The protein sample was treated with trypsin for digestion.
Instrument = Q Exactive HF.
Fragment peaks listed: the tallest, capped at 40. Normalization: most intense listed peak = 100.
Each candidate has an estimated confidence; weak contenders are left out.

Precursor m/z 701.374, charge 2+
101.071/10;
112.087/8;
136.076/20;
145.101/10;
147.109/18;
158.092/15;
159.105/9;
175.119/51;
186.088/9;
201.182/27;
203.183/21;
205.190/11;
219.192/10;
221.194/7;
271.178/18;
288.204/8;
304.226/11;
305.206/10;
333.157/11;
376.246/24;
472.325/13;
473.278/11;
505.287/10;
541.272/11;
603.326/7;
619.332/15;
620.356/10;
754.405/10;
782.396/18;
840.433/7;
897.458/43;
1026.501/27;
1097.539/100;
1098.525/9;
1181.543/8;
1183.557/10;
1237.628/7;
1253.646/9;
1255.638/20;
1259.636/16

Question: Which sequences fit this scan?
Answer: (itraq8)-AEGGYFGQIR
Est. probability: 99%

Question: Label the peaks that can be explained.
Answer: 1097.539 b8-NH3+, 175.119 y1+, 897.458 y8+, 1026.501 y9+, 376.246 b1+, 136.076 imm. Y, 782.396 b5+, 271.178 y2-NH3+, 158.092 y1-NH3+, 619.332 b4+, 333.157 FGQ internal, 473.278 y4+, 505.287 b2+, 620.356 y5+, 754.405 a5+, 101.071 imm. Q, 186.088 GQ internal, 112.087 imm. R-NH3, 288.204 y2+, 603.326 y5-NH3+, 840.433 y7+

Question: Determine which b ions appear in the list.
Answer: b1, b2, b4 and b5.

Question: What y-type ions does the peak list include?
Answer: y1, y2, y4, y5, y7, y8 and y9.

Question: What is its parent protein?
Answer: THO complex subunit 2 (THOC2, A0A452F259), residues 711 to 720; it is shared, with other genes numbering 3.

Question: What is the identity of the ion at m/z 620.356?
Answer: m/z 620.356, ion y5+, the last 5 residues (FGQIR), charge 1+.